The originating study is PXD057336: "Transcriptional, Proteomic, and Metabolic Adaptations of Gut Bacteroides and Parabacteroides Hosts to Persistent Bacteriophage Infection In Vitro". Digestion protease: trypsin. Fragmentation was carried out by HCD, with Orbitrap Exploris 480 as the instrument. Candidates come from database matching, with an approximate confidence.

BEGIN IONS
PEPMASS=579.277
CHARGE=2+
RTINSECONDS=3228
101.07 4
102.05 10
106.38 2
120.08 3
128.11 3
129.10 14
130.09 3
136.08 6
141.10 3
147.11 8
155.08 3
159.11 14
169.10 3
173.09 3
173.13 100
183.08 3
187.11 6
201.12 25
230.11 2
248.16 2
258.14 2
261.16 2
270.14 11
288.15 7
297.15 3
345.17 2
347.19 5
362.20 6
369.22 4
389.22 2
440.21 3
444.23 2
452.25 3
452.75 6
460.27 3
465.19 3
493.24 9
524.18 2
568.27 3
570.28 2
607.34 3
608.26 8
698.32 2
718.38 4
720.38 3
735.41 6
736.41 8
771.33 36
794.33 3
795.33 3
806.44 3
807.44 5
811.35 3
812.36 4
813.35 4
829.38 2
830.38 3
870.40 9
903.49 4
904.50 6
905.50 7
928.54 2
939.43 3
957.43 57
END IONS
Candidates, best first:
1. SISVYDMNTK (99%)
Formula: C49H80N12O18S; Theoretical neutral mass: 1156.5434 Da; Intensity explained: 67%; Order not fixed by the main ion series: S1-I2, Y5-D6
Ion assignments: 129.10: y(1)-H2O, 130.09: y(1)-NH3, 136.08: Imm-Y, 147.11: y(1), 159.11: SV-CO internal, 169.10: SV-H2O internal, 173.13: a(2), 187.11: SV internal, 201.12: b(2), 248.16: y(2), 270.14: b(3)-H2O, 288.15: b(3), 345.17: y(3)-NH3, 362.20: y(3), 369.22: b(4)-H2O, 465.19: SVYD internal, 493.24: y(4), 771.33: y(6), 870.40: y(7), 939.43: y(8)-H2O, 957.43: y(8)
Another precursor seems to contribute: EAKEQENPAQFLAEK, charge 3, m/z 577.95; its peaks: 347.19: y(3), 460.27: y(4), 607.34: y(5), 735.41: y(6), 806.44: y(7), 903.49: y(8)